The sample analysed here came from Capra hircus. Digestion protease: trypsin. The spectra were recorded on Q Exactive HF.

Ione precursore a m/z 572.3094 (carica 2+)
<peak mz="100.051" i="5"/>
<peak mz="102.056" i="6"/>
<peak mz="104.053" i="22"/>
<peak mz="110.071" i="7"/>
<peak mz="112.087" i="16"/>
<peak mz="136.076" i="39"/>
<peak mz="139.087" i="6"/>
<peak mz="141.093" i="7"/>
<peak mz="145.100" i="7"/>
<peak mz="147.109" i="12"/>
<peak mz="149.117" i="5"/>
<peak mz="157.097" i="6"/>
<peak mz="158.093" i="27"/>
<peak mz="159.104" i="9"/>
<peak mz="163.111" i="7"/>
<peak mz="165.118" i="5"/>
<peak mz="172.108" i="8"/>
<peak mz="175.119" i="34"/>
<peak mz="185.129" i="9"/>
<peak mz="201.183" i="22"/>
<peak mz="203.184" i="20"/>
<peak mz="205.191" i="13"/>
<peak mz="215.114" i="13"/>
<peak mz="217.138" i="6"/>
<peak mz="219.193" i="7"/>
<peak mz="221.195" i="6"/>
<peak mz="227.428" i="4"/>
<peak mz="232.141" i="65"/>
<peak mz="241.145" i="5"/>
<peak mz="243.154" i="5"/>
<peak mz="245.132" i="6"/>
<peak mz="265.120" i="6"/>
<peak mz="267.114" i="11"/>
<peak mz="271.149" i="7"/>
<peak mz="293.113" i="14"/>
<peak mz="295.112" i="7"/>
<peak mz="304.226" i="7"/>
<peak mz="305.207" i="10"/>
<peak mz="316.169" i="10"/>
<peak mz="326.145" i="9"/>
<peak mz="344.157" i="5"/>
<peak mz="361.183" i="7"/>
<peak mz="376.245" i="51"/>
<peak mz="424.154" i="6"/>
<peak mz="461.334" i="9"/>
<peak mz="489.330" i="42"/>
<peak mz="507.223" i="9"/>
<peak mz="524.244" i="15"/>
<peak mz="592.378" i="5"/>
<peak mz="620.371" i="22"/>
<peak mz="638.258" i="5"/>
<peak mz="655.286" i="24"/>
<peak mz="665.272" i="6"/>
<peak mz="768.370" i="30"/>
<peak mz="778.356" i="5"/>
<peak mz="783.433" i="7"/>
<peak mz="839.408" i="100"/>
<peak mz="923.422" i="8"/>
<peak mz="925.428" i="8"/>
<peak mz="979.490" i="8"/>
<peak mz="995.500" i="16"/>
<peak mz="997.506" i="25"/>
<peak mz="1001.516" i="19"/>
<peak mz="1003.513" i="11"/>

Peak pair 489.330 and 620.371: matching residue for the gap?
For a gap of 131.041, the match is methionine (M), with residue mass 131.040.

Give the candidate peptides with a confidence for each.
[iTRAQ8plex]-ALMYEGR 99%

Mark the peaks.
102.056 [immonium E], 104.053 [immonium M], 112.087 [immonium R-NH3], 136.076 [immonium Y], 158.093 [y1-NH3], 175.119 [y1], 215.114 [y2-NH3], 217.138 [internal-LM-CO], 232.141 [y2], 245.132 [internal-LM], 265.120 [internal-YE-CO], 267.114 [internal-MY-CO], 293.113 [internal-YE], 295.112 [internal-MY], 344.157 [y3-NH3], 361.183 [y3], 376.245 [b1], 424.154 [internal-MYE], 461.334 [a2], 489.330 [b2], 507.223 [y4-NH3], 524.244 [y4], 592.378 [a3], 620.371 [b3], 638.258 [y5-NH3], 655.286 [y5], 768.370 [y6], 783.433 [b4]

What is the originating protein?
Bifunctional 3'-phosphoadenosine 5'-phosphosulfate synthase 1 (PAPSS1, A0A452DV72), residues 327 to 333 (other genes whose proteins hold it: 1).

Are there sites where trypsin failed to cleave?
Missed sites: 0.